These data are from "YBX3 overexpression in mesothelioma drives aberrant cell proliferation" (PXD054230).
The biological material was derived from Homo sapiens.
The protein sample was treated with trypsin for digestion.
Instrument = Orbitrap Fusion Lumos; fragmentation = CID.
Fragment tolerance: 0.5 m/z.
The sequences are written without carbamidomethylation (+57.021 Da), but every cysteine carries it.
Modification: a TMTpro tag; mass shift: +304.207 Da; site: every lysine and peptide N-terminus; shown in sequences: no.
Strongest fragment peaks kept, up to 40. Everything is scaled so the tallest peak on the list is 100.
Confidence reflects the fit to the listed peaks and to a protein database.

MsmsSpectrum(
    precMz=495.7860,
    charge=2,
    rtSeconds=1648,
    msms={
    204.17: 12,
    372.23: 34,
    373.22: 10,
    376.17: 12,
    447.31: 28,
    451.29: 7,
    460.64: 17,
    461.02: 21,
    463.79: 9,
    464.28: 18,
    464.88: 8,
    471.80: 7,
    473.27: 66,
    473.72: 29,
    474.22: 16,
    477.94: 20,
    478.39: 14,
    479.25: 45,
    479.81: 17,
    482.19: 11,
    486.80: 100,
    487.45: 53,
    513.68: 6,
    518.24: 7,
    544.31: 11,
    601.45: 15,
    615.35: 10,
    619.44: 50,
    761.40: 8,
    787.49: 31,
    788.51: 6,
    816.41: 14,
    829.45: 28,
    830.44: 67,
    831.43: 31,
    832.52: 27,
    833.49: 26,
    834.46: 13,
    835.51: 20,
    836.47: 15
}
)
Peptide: APQSGAR, 0.35; else AAPGSQR, 0.10; else PAAGQSR, 0.10
Neutral mass: 989.557 Da
Ions assigned (best match):
mz,ion
376.17,b1
473.27,b2
486.80,precursor-18^2
518.24,y5
601.45,b3
615.35,y6
816.41,b6